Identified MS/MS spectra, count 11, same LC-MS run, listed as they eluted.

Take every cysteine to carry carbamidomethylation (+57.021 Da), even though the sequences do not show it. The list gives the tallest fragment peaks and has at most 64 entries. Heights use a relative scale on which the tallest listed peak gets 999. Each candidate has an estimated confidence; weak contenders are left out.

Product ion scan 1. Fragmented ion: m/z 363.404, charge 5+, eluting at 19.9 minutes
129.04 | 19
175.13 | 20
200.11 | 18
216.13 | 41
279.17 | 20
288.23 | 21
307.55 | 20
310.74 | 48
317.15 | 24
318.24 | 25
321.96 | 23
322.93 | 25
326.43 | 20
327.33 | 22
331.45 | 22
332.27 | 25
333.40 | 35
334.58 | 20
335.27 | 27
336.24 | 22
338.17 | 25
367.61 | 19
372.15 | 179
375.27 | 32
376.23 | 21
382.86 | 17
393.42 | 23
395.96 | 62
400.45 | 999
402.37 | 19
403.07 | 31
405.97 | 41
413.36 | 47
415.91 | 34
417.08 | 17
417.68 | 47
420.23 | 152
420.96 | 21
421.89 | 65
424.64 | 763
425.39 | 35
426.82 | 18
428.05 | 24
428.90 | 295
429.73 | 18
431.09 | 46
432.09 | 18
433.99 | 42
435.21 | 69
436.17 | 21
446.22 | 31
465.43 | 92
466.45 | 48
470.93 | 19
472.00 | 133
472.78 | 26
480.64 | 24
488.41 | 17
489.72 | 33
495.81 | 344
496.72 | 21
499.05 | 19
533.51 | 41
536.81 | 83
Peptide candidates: {"TNLANNKKPEKEASLR": "98%"}
Annotation: 175.13 -> y1, 216.13 -> b2, 372.15 -> a4, 375.27 -> y3, 400.45 -> b4, 446.22 -> y4, 465.43 -> y8(2+), 472.00 -> y12(3+), 495.81 -> y13(3+)

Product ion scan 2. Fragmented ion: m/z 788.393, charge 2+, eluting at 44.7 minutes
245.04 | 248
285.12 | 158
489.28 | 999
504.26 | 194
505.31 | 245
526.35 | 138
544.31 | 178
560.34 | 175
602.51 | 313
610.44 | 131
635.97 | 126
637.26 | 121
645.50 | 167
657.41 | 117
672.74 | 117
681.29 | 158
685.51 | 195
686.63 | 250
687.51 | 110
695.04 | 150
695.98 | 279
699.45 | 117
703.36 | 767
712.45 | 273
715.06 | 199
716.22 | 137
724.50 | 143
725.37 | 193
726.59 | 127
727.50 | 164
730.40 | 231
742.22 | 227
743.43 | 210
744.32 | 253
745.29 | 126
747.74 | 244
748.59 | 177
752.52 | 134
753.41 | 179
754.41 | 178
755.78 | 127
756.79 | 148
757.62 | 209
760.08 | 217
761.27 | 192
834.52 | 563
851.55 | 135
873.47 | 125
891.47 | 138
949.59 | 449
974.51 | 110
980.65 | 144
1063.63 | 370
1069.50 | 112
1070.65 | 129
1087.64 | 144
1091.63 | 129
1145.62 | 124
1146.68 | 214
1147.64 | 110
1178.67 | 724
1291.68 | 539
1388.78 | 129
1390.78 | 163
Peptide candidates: {"GQVLDNDMTLNTVR": "99%"}
Annotation: 285.12 -> b3, 489.28 -> y4, 602.51 -> y5, 610.44 -> b6-NH3, 685.51 -> y6-H2O, 695.98 -> y12(2+), 703.36 -> y6, 724.50 -> b7-H2O, 725.37 -> b7-NH3, 742.22 -> b7, 760.08 -> y13(2+), 834.52 -> y7, 873.47 -> b8, 949.59 -> y8, 974.51 -> b9, 1063.63 -> y9, 1069.50 -> b10-H2O, 1087.64 -> b10, 1178.67 -> y10, 1291.68 -> y11, 1390.78 -> y12

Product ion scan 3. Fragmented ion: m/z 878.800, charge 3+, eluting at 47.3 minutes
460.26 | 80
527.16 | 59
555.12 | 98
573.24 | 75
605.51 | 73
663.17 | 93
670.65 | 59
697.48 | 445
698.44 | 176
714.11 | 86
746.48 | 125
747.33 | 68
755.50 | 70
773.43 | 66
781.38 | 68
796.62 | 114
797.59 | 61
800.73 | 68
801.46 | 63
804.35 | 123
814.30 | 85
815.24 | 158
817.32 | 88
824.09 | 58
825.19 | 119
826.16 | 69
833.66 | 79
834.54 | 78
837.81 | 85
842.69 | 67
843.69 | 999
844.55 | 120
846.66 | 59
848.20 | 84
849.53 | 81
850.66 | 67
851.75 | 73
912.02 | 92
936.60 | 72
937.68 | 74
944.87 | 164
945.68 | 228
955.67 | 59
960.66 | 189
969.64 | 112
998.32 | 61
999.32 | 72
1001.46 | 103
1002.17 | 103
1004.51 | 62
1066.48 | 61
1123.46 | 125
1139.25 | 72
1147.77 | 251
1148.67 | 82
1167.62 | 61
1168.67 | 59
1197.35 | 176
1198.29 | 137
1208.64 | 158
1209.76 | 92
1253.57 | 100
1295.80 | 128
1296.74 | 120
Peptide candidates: {"KLVYEIPTEHESPNNSVPLALQR": "99%"}
Annotation: 670.65 -> b11(2+), 697.48 -> y6, 698.44 -> y6 13C, 714.11 -> b12(2+), 746.48 -> b6, 747.33 -> b6 13C, 796.62 -> y7, 797.59 -> y7 13C, 843.69 -> b7, 844.55 -> b7 13C, 944.87 -> y17(2+) or b8, 960.66 -> b17-H2O(2+), 969.64 -> b17(2+), 1001.46 -> y18(2+), 1147.77 -> y20(2+), 1197.35 -> y21(2+), 1208.64 -> y11, 1209.76 -> y11 13C, 1253.57 -> y22(2+), 1295.80 -> y12, 1296.74 -> y12 13C

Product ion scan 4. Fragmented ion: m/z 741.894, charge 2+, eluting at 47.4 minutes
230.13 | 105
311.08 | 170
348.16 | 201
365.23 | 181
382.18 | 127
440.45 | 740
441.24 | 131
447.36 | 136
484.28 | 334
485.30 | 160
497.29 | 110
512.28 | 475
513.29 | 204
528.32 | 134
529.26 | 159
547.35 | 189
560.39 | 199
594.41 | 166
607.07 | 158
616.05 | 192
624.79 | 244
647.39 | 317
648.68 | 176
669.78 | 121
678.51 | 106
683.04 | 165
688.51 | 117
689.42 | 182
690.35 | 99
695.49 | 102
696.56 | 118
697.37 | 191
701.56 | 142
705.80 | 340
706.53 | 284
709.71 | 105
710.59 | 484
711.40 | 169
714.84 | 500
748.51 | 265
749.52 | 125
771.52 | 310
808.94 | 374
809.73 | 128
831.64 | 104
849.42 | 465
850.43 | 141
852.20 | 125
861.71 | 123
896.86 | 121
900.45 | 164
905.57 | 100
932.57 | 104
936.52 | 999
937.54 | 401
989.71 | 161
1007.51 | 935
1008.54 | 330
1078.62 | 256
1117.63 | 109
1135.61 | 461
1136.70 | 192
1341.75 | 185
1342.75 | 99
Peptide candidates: {"FSLGAASTTSLVNSK": "99%"}
Annotation: 348.16 -> y3 or b3, 447.36 -> y4, 529.26 -> b6-H2O, 547.35 -> b6, 560.39 -> y5, 624.79 -> y13(2+), 647.39 -> y6, 748.51 -> y7, 749.52 -> y7 13C, 849.42 -> y8, 850.43 -> y8 13C, 936.52 -> y9, 937.54 -> y9 13C, 1007.51 -> y10, 1008.54 -> y10 13C, 1078.62 -> y11, 1117.63 -> b12-H2O or y12-H2O, 1135.61 -> y12, 1136.70 -> y12 13C

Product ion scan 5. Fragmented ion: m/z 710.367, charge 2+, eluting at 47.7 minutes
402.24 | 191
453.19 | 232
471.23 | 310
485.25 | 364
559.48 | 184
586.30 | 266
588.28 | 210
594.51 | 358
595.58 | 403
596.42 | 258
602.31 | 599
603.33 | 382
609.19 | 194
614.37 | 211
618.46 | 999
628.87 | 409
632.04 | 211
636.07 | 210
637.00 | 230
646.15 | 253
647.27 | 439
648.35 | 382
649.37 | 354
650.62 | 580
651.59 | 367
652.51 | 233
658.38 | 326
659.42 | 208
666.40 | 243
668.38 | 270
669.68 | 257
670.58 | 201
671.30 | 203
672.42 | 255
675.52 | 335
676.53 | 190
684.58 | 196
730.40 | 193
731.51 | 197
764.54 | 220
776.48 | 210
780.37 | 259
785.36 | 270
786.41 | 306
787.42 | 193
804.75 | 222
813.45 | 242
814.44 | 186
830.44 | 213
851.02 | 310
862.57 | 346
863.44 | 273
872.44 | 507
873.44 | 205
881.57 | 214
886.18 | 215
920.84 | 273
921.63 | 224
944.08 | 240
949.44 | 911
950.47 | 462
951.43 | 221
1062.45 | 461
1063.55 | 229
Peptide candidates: {"NDKLSTIMDNIR": "99%"}
Annotation: 402.24 -> y3, 453.19 -> b4-H2O, 471.23 -> b4, 862.57 -> y7, 949.44 -> y8, 950.47 -> y8 13C, 1062.45 -> y9, 1063.55 -> y9 13C

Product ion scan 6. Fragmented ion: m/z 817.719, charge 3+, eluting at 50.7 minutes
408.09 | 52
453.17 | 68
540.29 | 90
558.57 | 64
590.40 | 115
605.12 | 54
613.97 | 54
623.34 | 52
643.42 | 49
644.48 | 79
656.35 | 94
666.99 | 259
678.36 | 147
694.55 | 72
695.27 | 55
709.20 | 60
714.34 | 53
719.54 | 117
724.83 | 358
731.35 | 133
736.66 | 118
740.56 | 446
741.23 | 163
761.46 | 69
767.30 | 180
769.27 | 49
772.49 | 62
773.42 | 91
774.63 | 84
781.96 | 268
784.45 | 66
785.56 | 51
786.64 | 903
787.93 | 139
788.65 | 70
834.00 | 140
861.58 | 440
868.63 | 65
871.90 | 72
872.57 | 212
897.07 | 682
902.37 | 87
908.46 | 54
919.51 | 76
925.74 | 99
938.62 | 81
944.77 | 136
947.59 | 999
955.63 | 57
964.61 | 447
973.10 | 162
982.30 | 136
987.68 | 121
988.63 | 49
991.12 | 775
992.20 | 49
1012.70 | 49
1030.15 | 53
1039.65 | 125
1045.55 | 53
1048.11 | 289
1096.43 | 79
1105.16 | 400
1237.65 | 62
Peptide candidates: {"ELNNSTAEIFSEAHDDFVEKR": "99%"}
Annotation: 453.17 -> b4-H2O, 540.29 -> b5-H2O, 623.34 -> y10(2+), 666.99 -> y11(2+), 678.36 -> y5, 740.56 -> y12(2+), 772.49 -> b14(2+), 787.93 -> y13-H2O(2+), 861.58 -> y14(2+), 897.07 -> y15(2+), 908.46 -> y7, 938.62 -> y16-H2O(2+), 947.59 -> y16(2+), 991.12 -> y17(2+), 1045.55 -> y8, 1048.11 -> y18(2+), 1105.16 -> y19(2+)

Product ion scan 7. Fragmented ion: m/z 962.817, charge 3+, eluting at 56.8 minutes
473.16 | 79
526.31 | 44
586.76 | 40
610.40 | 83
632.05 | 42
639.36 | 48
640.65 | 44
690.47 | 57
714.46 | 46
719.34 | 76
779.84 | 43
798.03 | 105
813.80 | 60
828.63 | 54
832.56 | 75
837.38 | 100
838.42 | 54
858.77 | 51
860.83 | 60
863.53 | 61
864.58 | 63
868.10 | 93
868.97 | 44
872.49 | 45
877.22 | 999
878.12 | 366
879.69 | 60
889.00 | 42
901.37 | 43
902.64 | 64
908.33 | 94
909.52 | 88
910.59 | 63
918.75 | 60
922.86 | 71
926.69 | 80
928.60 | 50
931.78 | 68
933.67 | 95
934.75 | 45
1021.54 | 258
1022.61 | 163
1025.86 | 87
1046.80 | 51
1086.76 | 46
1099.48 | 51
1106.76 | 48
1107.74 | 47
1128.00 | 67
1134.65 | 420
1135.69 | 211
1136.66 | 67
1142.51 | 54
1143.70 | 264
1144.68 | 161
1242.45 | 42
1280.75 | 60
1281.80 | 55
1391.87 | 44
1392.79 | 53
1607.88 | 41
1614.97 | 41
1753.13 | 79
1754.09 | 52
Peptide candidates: {"[Gln->pyro-Glu]-QLAAEHGFALIPPYDHPDVIAGQGTSAK": "99%"}
Annotation: 690.47 -> b7, 719.34 -> y8, 779.84 -> y15(2+), 798.03 -> y23(3+), 828.63 -> y16(2+), 832.56 -> y9, 837.38 -> b8, 838.42 -> b8 13C, 868.10 -> y17-H2O(2+), 872.49 -> b16(2+), 877.22 -> y17(2+), 908.33 -> b9 or b27-H2O(3+), 933.67 -> y18(2+), 1021.54 -> b10, 1022.61 -> b10 13C, 1025.86 -> y20(2+), 1134.65 -> b11, 1135.69 -> b11 13C, 1143.70 -> y12, 1144.68 -> y12 13C, 1280.75 -> y13, 1281.80 -> y13 13C

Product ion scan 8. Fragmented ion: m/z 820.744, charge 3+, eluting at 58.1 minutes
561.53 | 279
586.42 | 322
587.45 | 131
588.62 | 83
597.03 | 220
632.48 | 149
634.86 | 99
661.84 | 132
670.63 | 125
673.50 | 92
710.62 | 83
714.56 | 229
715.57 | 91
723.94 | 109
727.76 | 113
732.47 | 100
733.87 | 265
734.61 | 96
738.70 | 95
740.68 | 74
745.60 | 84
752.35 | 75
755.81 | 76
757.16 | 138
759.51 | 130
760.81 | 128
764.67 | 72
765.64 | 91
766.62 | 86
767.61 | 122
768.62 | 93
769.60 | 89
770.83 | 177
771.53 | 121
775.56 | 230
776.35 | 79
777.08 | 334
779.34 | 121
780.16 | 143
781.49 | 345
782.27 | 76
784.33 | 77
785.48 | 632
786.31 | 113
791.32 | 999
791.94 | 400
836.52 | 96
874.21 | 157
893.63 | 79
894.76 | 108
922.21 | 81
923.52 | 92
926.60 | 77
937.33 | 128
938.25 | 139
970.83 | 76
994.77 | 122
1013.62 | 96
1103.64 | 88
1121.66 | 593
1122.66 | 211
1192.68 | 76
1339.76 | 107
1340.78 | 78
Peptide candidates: {"KLYNNNLANFFPTSYSNDPLK": "90%"}
Annotation: 561.53 -> y10(2+), 586.42 -> y5, 587.45 -> y5 13C, 597.03 -> b10(2+), 634.86 -> y11(2+), 670.63 -> b11(2+), 673.50 -> y6, 765.64 -> y13(2+), 791.94 -> y14-H2O(2+), 836.52 -> y7, 894.76 -> b15(2+), 923.52 -> y8, 938.25 -> b16(2+), 1121.66 -> y10, 1122.66 -> y10 13C, 1192.68 -> b10, 1339.76 -> b11, 1340.78 -> b11 13C

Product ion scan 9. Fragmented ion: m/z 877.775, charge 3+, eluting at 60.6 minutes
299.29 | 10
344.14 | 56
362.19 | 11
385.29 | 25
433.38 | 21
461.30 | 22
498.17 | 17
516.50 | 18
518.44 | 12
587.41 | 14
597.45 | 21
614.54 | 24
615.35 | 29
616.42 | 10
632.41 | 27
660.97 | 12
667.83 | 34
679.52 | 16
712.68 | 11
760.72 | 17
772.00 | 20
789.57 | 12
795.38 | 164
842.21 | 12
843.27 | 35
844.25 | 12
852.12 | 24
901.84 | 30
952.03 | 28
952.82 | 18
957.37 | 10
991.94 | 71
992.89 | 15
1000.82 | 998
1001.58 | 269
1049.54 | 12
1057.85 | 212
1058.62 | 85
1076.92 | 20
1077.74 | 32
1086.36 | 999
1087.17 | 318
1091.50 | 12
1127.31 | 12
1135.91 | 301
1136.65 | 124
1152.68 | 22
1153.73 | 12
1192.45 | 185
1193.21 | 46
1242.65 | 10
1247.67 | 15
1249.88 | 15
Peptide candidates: {"LNAIASFFGCSLEQVKSFDGDVVK": "90%"}
Annotation: 615.35 -> y6-NH3, 616.42 -> y6-NH3 13C, 1000.82 -> b18(2+), 1057.85 -> b19(2+), 1077.74 -> b20-H2O(2+), 1086.36 -> b20(2+)

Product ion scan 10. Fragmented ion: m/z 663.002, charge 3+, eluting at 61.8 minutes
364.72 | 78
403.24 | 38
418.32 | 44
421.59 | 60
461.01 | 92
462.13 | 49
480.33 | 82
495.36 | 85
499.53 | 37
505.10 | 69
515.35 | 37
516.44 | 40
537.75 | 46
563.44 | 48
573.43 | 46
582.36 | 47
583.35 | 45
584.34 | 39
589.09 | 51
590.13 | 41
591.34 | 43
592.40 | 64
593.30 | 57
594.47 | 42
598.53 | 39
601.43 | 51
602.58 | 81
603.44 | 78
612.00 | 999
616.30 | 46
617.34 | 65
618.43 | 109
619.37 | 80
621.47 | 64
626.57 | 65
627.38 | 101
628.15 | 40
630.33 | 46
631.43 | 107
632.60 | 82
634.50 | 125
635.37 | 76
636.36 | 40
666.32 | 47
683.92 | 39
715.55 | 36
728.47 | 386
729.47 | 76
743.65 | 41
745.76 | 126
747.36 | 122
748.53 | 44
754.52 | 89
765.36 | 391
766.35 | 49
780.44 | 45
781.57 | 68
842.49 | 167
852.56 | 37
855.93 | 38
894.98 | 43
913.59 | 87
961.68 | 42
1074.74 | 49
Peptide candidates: {"GSDGYWVPVLANPDIVER": "99%"}
Annotation: 403.24 -> y3, 480.33 -> b5, 516.44 -> y4, 563.44 -> y10(2+), 612.00 -> y11(2+), 631.43 -> y5, 666.32 -> b6, 728.47 -> y6, 729.47 -> y6 13C, 747.36 -> b7-H2O, 748.53 -> b7-H2O 13C, 754.52 -> y13(2+), 765.36 -> b7, 766.35 -> b7 13C, 842.49 -> y7, 913.59 -> y8, 1074.74 -> b10

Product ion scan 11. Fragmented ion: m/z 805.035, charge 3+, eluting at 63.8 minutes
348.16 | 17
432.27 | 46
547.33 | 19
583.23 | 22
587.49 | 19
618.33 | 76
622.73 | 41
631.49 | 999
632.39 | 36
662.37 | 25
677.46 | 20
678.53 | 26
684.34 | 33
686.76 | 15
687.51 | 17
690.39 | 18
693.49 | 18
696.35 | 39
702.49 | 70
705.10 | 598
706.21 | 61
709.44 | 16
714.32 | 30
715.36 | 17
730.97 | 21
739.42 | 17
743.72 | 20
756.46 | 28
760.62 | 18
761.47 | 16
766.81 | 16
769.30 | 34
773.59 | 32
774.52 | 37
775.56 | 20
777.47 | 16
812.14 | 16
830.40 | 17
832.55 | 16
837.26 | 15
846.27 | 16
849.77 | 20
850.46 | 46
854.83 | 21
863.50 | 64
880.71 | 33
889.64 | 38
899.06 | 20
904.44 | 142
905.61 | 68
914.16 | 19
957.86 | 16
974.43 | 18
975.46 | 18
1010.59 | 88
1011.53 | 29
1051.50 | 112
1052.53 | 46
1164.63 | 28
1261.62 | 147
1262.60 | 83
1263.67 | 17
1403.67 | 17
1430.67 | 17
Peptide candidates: {"ELEQTIDTMENVFASSPDMQK": "90%"}
Annotation: 432.27 -> y8(2+), 583.23 -> b5-H2O, 618.33 -> y5, 696.35 -> b6-H2O, 702.49 -> b12(2+), 705.10 -> y6, 706.21 -> y6 13C, 714.32 -> b6, 715.36 -> b6 13C, 774.52 -> y7-H2O, 775.56 -> y7-H2O 13C, 850.46 -> y15(2+), 854.83 -> b15(2+), 863.50 -> y8, 889.64 -> b16-H2O(2+), 1010.59 -> y9, 1011.53 -> y9 13C

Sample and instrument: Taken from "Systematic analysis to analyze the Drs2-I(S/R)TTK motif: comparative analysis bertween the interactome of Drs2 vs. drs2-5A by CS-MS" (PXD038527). Taxonomy: Saccharomyces cerevisiae. Recorded for this sample: material: cells; treatment: DSSO crosslinking 2.5 mM; extract: GFP-Trap pull-down. The enzyme used for digestion was trypsin. Acquisition: CID on LTQ Orbitrap Velos. Fragments were measured at unit resolution, so match them within 0.5 m/z.